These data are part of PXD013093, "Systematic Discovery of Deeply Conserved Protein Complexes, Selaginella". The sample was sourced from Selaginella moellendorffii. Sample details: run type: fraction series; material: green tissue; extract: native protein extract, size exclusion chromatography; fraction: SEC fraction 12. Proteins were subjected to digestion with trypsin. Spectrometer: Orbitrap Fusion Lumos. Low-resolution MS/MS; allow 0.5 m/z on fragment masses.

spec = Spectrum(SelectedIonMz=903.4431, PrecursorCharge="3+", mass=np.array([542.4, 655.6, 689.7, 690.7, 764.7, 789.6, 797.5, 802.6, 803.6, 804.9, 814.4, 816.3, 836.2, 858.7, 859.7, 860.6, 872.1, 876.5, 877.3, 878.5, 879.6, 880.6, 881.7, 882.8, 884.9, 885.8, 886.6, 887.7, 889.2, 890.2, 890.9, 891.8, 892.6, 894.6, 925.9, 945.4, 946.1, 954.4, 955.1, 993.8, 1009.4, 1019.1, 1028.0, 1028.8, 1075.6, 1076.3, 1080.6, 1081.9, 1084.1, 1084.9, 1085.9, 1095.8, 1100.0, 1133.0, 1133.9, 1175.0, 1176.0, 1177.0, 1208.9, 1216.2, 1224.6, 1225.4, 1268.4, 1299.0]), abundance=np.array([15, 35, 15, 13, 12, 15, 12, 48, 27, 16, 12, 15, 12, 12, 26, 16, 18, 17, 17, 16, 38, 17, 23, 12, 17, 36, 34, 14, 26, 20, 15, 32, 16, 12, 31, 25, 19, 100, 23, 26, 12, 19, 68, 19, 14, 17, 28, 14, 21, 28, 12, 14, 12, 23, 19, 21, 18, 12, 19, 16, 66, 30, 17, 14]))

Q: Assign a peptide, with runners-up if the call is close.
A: IAEEVIFGPENVTTGASNDFQQVSR (99%)

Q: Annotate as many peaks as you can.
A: b5 at 542.4 | b6 or y12++ at 655.6 | y6 at 764.7 | b7 at 802.6 | b7 M+1 at 803.6 | b17++ at 858.7 | b8 at 859.7 | b8 M+1 at 860.6 | y7 at 879.6 | y7 M+1 at 880.6 | y17++ at 925.9 | y18++ at 954.4 | y8 at 993.8 | y9 at 1080.6 | b22++ at 1175.0 | y11 at 1208.9 | b23++ at 1224.6

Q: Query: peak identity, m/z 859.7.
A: You are looking at b8 at m/z 859.7, which corresponds to the first 8 residues (IAEEVIFG), charge 1+.

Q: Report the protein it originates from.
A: AAA+ ATPase domain-containing protein (SELMODRAFT_139726, D8QR57), residues 499 to 523.

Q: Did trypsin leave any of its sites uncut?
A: There are none.